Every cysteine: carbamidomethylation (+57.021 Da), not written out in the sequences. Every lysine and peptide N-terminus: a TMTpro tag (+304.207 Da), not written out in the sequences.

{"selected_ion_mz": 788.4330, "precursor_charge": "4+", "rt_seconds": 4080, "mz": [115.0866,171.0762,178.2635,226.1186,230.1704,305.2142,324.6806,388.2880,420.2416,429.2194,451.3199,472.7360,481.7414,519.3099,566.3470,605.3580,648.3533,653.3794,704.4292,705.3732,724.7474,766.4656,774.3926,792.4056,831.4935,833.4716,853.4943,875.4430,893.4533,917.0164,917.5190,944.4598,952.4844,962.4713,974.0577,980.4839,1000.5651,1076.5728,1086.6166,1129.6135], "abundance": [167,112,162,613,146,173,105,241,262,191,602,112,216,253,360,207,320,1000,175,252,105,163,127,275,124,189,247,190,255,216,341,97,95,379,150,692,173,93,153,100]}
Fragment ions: PQ internal = 226.12, cleaved tag = 305.21, b1 = 420.24, y1 = 451.32, b2 = 519.31, y2 = 566.35, GDK internal = 605.36, b3 = 648.35, y3 = 653.38, GDKV internal = 704.43, b4 = 705.37, y4 = 766.47, b5-H2O = 774.39, b5 = 792.41, y5 = 853.49, b6-H2O = 875.44, b6 = 893.45, y11++ = 917.02, y11++ 13C = 917.52, a7 = 952.48, b7-H2O = 962.47, b7 = 980.48, y6 = 1000.57, y7 = 1129.61
Matches:
- DVEGSTSPQIGDKVEFSISDK (secure, 99%)
Modified residues: only the fixed ones; Theoretical neutral mass: 3149.6914 Da; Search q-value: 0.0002; Organism: Mus musculus; Observed mass: 3149.703 Da; Residues the ladder does not order: P8-I10, G11-V14

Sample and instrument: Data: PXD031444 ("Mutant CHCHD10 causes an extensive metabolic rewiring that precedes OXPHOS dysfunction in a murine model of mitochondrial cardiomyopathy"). The biological source of the sample is Mus musculus. Experimental condition: material: heart. The peptides come from proteins digested with trypsin. Mass spectrometer Orbitrap Fusion Lumos, fragmentation HCD.